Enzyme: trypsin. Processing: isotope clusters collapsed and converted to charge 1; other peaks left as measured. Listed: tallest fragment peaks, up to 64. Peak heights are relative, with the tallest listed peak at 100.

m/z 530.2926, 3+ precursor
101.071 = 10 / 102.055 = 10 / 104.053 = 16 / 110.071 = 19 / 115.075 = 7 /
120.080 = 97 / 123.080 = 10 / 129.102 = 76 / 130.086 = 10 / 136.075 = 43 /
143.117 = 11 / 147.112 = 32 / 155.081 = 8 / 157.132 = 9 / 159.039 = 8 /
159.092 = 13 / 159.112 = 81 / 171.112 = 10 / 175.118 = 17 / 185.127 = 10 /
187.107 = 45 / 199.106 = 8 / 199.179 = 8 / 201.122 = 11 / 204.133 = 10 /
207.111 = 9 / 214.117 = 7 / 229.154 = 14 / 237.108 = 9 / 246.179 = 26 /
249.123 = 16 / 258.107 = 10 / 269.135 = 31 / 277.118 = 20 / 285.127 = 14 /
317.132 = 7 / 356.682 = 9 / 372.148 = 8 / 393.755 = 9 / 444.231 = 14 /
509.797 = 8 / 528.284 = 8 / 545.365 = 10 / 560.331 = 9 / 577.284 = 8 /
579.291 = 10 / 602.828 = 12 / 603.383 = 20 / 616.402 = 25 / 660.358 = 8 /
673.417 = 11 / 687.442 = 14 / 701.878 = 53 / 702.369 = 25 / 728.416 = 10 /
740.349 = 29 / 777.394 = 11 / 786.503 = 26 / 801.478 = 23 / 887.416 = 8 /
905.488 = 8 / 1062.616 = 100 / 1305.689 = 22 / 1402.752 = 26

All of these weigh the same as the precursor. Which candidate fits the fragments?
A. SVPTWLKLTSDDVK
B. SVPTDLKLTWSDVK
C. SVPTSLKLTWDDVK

It is A, SVPTWLKLTSDDVK. Matched b and y ions by option: 9 for A, 7 for B and 7 for C.

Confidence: 0.99
Labelled peaks:
147.11	y1
246.18	y2
777.39	y7
905.49	y8
602.83	y10++
1305.69	y11
1402.75	y12
701.88	y12++
187.11	b2
129.10	y1-H2O
130.09	y1-NH3
229.15	y2-NH3
159.11	a2
159.09	W immonium